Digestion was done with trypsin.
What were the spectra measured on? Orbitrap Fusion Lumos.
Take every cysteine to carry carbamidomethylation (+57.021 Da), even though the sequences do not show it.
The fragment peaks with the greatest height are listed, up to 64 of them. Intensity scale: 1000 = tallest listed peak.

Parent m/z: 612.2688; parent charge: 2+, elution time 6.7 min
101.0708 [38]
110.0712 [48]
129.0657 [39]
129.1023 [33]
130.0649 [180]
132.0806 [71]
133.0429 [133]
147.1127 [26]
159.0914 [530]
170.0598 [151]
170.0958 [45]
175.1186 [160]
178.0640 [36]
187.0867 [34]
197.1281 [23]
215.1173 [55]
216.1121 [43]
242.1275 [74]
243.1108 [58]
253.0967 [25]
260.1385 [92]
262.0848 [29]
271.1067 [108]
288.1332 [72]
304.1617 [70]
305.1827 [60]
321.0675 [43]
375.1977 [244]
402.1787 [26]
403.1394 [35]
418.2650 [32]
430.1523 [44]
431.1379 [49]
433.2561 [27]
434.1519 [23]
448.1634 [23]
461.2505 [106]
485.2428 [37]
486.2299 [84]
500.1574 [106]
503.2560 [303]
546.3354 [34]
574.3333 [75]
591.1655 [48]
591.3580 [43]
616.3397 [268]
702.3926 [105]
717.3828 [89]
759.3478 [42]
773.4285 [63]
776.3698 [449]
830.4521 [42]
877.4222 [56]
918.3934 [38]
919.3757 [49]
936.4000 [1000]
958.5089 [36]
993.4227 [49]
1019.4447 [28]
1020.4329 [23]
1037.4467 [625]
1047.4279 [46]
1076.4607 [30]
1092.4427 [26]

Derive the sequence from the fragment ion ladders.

Taking the precursor at m/z 612.2688 with its charge of 2+, we get a neutral mass of 1222.523 Da.

From the C-terminus, the y series, with water plus one proton (19.018) as its origin:
y1 175.1186: +156.1008 = R
y2 304.1617: +129.0431 = E
y3 375.1977: +71.0360 = A
y4 503.2560: +128.0583 = Q
y5 616.3397: +113.0837 = L/I
y6 776.3698: +160.0301 = C(+57.02)
y7 936.4000: +160.0302 = C(+57.02)
y8 1037.4467: +101.0467 = T
Intact peptide (MH+) less the final y ion: 186.08 = W

Start at 1.007 (a proton) and follow the b series from the N-terminus:
b2 288.1332: +287.1259 = a gap that could be M + R, or T + W
b3 448.1634: +160.0302 = C(+57.02)

For the matched peptide, WTCCLQAER, the calculated mass is 1222.522 Da. The steps do not tell L from I, so the letters chosen there are not shown by the ladders.

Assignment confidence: 99%
What each peak is: 936.4000 y7 | 1037.4467 y8 | 159.0914 immonium W | 776.3698 y6 | 503.2560 y4 | 616.3397 y5 | 375.1977 y3 | 175.1186 y1 | 133.0429 immonium C(cam) | 260.1385 a2 | 486.2299 y4-NH3 | 288.1332 b2 | 304.1617 y2 | 919.3757 y7-NH3 | 430.1523 b3-H2O | 321.0675 int CC | 759.3478 y6-NH3 | 101.0708 immonium Q | 918.3934 y7-H2O | 485.2428 y4-H2O | 262.0848 int TC | 1019.4447 y8-H2O | 402.1787 int CLQ | 448.1634 b3 | 434.1519 int CCL